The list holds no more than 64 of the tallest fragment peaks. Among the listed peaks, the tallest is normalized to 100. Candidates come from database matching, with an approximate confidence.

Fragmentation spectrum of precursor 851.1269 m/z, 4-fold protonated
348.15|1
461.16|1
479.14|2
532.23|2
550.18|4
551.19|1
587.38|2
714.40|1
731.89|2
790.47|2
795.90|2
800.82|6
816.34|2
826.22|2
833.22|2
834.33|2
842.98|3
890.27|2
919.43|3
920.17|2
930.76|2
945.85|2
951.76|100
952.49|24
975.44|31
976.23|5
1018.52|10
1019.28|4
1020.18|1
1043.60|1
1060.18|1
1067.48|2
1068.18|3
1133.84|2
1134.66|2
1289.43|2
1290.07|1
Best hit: SDFEAPSSTM(+15.99)TIGHGGGYYPRDEDLDVPDTR [very likely, 90%]
Modifications: oxidation on M10
Formula: C144H213N39O55S
Calculated mass: 3400.4790 Da
Bond coverage: 5 of 30
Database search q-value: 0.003
Organism: Arabidopsis thaliana
Residues the ladder does not order: S1-D2, S7-R31
Fragment matches:
m/z 951.76: y26^3+
m/z 975.44: y27^3+
m/z 1018.52: y28^3+
m/z 550.18: b5
m/z 919.43: y25^3+
m/z 1067.48: y29^3+
m/z 532.23: b5-H2O
m/z 551.19: b5 13C

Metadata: Material from Arabidopsis thaliana was analysed. The digesting enzyme was trypsin. The instrument used was LTQ Orbitrap Velos. The fragment scans are low resolution (about ±0.5 m/z).